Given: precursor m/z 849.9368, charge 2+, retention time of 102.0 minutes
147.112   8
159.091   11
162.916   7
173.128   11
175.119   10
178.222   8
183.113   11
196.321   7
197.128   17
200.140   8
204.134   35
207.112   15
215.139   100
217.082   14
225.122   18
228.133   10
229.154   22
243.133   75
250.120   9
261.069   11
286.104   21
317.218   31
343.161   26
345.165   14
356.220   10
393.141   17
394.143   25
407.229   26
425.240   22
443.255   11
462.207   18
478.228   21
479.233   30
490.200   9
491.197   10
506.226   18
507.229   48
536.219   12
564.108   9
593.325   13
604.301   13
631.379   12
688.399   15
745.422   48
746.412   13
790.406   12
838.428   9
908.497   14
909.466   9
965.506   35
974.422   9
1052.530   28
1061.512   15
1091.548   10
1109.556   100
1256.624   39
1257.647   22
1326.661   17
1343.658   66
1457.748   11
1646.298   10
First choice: EIISFGSGYGGNSLLGK
Chance of being right: 99%
Modifications: none
Calculated mass: 1697.8625 Da
Mass error: -2.0 ppm
Matched intensity: 52%
Cleavages seen: 13 of 16
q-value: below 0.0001
Neutral mass: 1697.859 Da
Annotation:
215.139: a2
1109.556: y12
243.133: b2
1343.658: y14
745.422: y8
1256.624: y13
204.134: y2
965.506: y10
317.218: y3
1052.530: y11
425.240: b4-H2O
225.122: b2-H2O
688.399: y7
908.497: y9
631.379: y6
443.255: b4
356.220: b3
1091.548: y12-H2O
147.112: y1

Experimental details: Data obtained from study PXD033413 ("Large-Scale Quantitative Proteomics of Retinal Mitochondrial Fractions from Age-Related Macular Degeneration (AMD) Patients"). The sample analysed here came from Homo sapiens. Sample details: material: retinal pigment epithelium, organelle-enriched fraction; clinical group: no AMD (Minnesota Grading System stage 1). The protease here was trypsin. Note that the instrument was Orbitrap Fusion Lumos.